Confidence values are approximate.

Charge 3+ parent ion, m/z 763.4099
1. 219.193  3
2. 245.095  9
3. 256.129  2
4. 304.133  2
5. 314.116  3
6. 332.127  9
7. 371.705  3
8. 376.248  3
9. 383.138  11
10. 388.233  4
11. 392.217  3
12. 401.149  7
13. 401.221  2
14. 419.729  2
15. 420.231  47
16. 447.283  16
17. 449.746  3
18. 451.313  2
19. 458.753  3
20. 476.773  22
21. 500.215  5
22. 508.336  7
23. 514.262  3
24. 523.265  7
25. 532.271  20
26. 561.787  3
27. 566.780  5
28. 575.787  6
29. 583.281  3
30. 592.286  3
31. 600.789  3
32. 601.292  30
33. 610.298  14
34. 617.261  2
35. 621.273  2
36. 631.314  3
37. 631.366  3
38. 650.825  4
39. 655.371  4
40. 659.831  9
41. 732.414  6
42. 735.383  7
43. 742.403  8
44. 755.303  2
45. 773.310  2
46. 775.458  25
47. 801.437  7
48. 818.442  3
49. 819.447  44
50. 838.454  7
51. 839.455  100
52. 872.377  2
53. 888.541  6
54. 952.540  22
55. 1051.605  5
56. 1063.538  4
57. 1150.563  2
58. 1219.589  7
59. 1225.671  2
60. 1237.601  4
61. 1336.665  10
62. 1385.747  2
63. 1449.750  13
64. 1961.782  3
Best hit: [+304.2054]-AAPSTSPM[+15.9949]SSVLPSM[+15.9949]GK[+304.2054]
Confidence in the match: probable
PTMs: an iTRAQ 8-plex tag on the N-terminus, oxidation on M8, oxidation on M15 and an iTRAQ 8-plex tag on K17
Mass error: +2.9 ppm
Matched intensity: 71%
Measured neutral mass: 2287.208 Da
Residues the ladder does not order: P3-S4, P7-M8
Fragment matches: y1 at 451.313, y2 at 508.336, y3 at 655.371, y4 at 742.403, y4²⁺ at 371.705, y5 at 839.455, y5²⁺ at 420.231, y6 at 952.540, y6²⁺ at 476.773, y7 at 1051.605, y9 at 1225.671, y11²⁺ at 735.383, b1 at 376.248, b2 at 447.283, b4 at 631.366, b5 at 732.414, b6 at 819.447, b8 at 1063.538, b9 at 1150.563, b10 at 1237.601, b11 at 1336.665, b12 at 1449.750, y5-CH4SO at 775.458, y5-CH4SO²⁺ at 388.233, y6-CH4SO at 888.541, b6-H2O at 801.437, b10-H2O at 1219.589, b12-CH4SO at 1385.747, internal-PM[+15.9949] at 245.095, internal-APS at 256.129, internal-SPM[+15.9949]-H2O at 314.116, internal-SPM[+15.9949] at 332.127, internal-PSTSPM[+15.9949] at 617.261, internal-PM[+15.9949]SSVL at 631.314

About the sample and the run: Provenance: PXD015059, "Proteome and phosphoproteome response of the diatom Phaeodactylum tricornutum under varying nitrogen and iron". Biological source: Phaeodactylum tricornutum. The sample: material: cells; fraction: fraction 4. Spectra were acquired on LTQ Orbitrap Velos.